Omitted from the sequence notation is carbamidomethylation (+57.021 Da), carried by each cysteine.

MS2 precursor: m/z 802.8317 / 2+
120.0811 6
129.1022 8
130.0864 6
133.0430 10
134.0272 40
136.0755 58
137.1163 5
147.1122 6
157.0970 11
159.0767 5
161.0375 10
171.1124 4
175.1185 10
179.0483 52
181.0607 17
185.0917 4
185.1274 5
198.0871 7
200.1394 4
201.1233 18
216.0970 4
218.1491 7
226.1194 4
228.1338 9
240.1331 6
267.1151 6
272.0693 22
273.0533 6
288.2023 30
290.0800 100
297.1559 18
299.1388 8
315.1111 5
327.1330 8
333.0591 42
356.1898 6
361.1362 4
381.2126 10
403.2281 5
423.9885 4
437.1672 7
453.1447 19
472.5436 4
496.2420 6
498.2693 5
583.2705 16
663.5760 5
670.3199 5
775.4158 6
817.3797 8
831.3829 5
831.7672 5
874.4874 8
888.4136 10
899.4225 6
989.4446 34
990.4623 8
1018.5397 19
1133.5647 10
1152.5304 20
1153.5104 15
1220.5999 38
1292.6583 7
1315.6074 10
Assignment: CQ[Deamidated]YYTASFSDYAK (99%)
Monoisotopic mass: 1603.6501 Da
Precursor mass error: -0.8 ppm
Cleavages seen: 10 of 12
Source protein: Prolyl endopeptidase FAP (FAP, Q12884)
Species: Homo sapiens
Identified fragments:
y1	147.1122
y2	218.1491
y3	381.2126
y4	496.2420
y5	583.2705
y7	817.3797
y8	888.4136
y9	989.4446
y10	1152.5304
y11	1315.6074
b2	290.0800
b3	453.1447
y1-H2O	129.1022
y1-NH3	130.0864
y2-H2O	200.1394
y2-NH3	201.1233
b2-H2O	272.0693
b2-NH3	273.0533
a1	133.0430
internal-AS	159.0767
internal-YY-CO	299.1388
internal-YY	327.1330
internal-SFSD	437.1672
imm F	120.0811
imm Y	136.0755

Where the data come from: The sample derives from Homo sapiens. Recorded for this sample: material: ectopic endometriotic stromal cells; method: SILAC spike-in standard, Q Exactive LC-MS/MS. Digestion enzyme: trypsin. Fragmentation was done with HCD.